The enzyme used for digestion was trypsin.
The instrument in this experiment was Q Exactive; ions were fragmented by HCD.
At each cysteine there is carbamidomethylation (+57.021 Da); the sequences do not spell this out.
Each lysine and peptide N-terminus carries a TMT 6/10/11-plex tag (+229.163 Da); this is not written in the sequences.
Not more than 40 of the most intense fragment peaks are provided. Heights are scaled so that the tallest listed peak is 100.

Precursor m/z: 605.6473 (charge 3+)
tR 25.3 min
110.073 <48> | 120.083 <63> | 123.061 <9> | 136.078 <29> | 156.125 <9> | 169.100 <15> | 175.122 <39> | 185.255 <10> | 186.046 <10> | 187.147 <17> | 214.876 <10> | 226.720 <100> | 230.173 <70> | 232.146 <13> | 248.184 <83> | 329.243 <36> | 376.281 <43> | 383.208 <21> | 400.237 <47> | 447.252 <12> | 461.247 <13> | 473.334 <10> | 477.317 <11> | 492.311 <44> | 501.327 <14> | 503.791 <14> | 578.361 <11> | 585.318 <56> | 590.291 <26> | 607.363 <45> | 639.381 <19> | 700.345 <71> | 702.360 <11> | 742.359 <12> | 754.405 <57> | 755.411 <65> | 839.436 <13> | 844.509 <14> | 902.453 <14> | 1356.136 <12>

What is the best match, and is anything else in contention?
VYFDM[+15.9949]TIDGQPAGR (99%)

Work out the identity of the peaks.
120.083: F immonium; 136.078: Y immonium; 169.100: int. PA; 175.122: y1; 230.173: cleaved tag; 232.146: y2; 329.243: b1; 383.208: y4-17; 400.237: y4; 492.311: b2; 585.318: y6; 639.381: b3; 700.345: y7; 754.405: b4